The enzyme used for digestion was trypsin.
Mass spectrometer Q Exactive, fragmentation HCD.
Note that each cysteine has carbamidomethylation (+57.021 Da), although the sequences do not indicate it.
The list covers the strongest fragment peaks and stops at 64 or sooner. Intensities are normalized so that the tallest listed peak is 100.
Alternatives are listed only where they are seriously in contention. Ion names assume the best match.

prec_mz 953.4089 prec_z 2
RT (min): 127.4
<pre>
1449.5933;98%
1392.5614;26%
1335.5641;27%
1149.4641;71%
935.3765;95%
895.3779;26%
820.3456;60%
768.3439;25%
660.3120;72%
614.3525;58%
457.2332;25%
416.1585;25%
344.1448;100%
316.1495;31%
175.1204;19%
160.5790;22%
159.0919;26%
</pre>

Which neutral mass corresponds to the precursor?
1904.803 Da. Working: subtract the proton mass 1.00728 from the m/z, then multiply by 2.

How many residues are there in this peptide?
Residue count: 17.

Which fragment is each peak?
660.31 = y6, 820.35 = y7 +C, 935.38 = y8 +D, 1149.46 = y10 +DV, 1335.56 = y11 +W, 1392.56 = y12 +G, 1449.59 = y13 +G, 344.14 = b3 +DDL, 457.23 = b4 +L, 316.15 = a3, 416.16 = GGWD internal, 159.09 = imm W

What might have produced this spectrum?
DDLLGGWDVDCPQCGAK
Match confidence: 0.99
Close rivals: none found